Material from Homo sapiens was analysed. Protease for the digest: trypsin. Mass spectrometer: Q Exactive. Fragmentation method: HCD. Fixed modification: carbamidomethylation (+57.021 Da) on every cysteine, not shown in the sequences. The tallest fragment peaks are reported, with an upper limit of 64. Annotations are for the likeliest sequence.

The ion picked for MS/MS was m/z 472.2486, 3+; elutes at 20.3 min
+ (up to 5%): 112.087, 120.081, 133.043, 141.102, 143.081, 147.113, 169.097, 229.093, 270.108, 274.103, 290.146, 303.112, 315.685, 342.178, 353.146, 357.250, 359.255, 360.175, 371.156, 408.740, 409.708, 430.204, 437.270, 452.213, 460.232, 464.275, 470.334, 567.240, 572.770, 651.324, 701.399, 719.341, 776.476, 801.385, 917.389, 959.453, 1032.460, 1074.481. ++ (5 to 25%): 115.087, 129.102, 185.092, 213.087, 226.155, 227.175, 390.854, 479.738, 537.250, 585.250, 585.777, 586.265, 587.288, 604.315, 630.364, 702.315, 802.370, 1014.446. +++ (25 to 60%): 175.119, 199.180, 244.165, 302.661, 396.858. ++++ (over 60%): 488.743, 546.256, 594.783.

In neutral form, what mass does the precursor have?
1413.724 Da, found by subtracting 1.00728 from the m/z and multiplying the difference by 3.

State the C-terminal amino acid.
Residue: arginine (R).

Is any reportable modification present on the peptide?
Nope.

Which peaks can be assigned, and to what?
{"y9^2": 488.743, "y11^2": 594.783, "y10^2": 546.256, "a2": 199.180, "y5^2": 302.661, "y11^3": 396.858, "y1": 175.119, "b2": 227.175, "y11-H2O^2": 585.777, "y5": 604.315, "internal PD-CO": 185.092, "internal PDGTVD": 585.250, "internal PD": 213.087, "y6-NH3": 702.315, "y11-NH3^2": 586.265, "y9-H2O^2": 479.738, "y10-H2O^2": 537.250, "y5-NH3": 587.288, "internal DGTR": 430.204, "y7^2": 409.708, "internal PDG": 270.108, "y7-NH3": 801.385, "y10-NH3": 1074.481, "internal PDGT": 371.156, "y8^2": 460.232, "immonium R-NH3": 112.087, "y12^2": 651.324, "y9-NH3": 959.453, "y2": 290.146, "internal DGT": 274.103, "y6^2": 360.175, "y6": 719.341}

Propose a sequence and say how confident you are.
{"ILPDGTVDGTRDR": 0.99}